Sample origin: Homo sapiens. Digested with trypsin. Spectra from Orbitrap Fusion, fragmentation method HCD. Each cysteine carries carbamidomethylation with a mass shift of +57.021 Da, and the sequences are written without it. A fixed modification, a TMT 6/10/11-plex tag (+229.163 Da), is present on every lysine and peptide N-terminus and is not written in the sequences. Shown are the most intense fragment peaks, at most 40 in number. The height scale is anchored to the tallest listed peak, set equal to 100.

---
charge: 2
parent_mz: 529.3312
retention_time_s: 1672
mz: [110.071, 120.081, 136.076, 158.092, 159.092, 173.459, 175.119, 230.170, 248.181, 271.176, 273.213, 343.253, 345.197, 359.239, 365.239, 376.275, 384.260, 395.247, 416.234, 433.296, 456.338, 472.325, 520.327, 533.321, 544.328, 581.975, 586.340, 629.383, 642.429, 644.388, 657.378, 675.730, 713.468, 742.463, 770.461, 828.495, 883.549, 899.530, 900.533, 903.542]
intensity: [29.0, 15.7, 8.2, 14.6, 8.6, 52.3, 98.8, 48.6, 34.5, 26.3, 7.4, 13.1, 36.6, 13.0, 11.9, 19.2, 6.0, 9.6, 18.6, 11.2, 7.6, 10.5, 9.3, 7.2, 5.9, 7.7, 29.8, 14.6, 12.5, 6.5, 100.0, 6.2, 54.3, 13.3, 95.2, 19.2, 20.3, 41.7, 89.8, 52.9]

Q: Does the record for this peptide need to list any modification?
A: No reportable modification.

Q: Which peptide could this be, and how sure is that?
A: DALGALLR [secure]

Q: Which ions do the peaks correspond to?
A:
158.092 → y(1)-NH3
175.119 → y(1)
230.170 → intact tag
271.176 → y(2)-NH3
345.197 → b(1)
384.260 → y(3)-NH3
416.234 → b(2)
472.325 → y(4)
520.327 → precursor-H2O²⁺
586.340 → b(4)
629.383 → a(5)
642.429 → y(6)
657.378 → b(5)
713.468 → y(7)
742.463 → a(6)
770.461 → b(6)
883.549 → b(7)

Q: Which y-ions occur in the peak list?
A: y1, y4, y6 and y7.

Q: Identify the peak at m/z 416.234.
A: You are looking at b(2) at m/z 416.234, which corresponds to the first 2 residues (DA), charge 1+.